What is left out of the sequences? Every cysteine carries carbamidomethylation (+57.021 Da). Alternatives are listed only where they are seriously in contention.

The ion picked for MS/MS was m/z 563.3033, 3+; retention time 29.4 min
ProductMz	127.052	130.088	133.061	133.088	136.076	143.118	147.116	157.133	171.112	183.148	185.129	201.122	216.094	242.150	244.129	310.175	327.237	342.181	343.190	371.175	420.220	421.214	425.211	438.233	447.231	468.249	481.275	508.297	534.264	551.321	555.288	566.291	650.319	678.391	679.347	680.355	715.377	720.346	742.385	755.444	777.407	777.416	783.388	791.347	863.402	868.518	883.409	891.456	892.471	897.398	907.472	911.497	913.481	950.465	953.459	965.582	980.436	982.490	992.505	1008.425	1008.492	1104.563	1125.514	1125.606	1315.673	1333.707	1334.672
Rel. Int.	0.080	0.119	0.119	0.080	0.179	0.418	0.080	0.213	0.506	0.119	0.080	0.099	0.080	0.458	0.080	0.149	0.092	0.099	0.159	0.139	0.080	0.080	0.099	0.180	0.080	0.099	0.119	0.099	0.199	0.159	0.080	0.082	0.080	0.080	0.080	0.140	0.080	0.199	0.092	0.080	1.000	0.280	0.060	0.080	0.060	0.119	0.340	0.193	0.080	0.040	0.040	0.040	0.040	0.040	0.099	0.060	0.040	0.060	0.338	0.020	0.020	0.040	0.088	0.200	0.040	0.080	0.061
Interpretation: GLAIGNGLTNPEIQYK
Conf.: 99%
Modified residues: none
Chemical formula: C75H122N20O24
Theoretical neutral mass: 1686.8941 Da
Mass error: -3.6 ppm
Matched intensity: 41%
Bonds covered: 9 of 15
From protein: Carboxypeptidase (LOC101499199, A0A1S2XC72)
Position in protein: 252-267
Protein's organism: Cicer arietinum
Fragment matches:
171.112,b2
242.150,b3
143.118,a2
992.505,y8
777.416,y6
891.456,y7
438.233,y3
136.076,immonium Y
551.321,y4
310.175,y2
680.355,y5
130.088,y1-NH3
468.249,internal-PEIQ
508.297,b6-H2O
566.291,b7-NH3
421.214,y3-NH3
678.391,b8-H2O
715.377,y13-NH3²⁺
911.497,b10
1315.673,y12-H2O
Further peaks fit a co-eluting peptide: SGVYWSWNK [z=2] - b3 244.129, y4 534.264, y5 720.346, y6 883.409

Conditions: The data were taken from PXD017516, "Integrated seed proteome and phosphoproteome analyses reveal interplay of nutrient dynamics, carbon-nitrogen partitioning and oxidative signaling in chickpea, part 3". The sample is from Cicer arietinum. Protein digestion was performed with trypsin. The mass spectrometer used for acquisition was TripleTOF 6600.